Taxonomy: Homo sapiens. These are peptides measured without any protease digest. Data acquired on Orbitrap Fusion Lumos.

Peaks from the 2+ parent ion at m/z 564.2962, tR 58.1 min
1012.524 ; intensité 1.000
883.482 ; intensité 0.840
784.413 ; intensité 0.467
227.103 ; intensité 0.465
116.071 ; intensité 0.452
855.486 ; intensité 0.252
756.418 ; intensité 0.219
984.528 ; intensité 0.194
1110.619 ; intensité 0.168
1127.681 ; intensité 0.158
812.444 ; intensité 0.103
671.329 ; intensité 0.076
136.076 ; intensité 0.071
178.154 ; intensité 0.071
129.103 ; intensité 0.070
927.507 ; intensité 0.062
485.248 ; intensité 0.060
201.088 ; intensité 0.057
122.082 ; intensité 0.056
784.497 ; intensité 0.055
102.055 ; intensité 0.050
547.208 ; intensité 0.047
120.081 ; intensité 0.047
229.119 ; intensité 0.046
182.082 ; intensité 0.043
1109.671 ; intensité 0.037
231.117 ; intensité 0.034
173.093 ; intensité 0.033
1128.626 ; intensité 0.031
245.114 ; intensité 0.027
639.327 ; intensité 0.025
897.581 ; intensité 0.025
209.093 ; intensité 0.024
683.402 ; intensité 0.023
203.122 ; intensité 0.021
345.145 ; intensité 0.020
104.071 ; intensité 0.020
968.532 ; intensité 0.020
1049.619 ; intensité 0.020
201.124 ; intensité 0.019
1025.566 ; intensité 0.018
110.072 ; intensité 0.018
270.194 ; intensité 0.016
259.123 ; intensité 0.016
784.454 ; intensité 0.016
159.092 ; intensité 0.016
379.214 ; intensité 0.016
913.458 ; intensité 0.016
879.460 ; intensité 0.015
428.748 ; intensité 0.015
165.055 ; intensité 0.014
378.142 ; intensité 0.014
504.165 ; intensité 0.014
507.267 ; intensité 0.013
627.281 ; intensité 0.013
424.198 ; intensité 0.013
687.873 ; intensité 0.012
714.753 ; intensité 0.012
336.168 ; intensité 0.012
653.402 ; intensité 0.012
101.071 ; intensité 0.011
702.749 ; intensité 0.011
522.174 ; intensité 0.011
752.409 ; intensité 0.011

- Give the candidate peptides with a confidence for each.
  AEQRWLVEP 99%

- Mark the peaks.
  1012.524  b8
883.482  b7
784.413  b6
227.103  y2-H2O
116.071  y1
855.486  a7
756.418  a6
984.528  a8
671.329  b5
927.507  y7
485.248  b4
201.088  b2
102.055  imm E
229.119  VE internal
173.093  a2
245.114  y2
201.124  VE-CO internal
159.092  imm W
336.168  b5^2+
101.071  imm Q

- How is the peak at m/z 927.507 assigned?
  mz=927.507; ion=y7; description=the last 7 residues (QRWLVEP), charge 1+

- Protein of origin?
  Endonuclease domain-containing 1 protein (ENDOD1, O94919), residues 91 to 99.

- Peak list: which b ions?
  b2, b4, b5, b6, b7 and b8.

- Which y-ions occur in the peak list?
  y1, y2 and y7.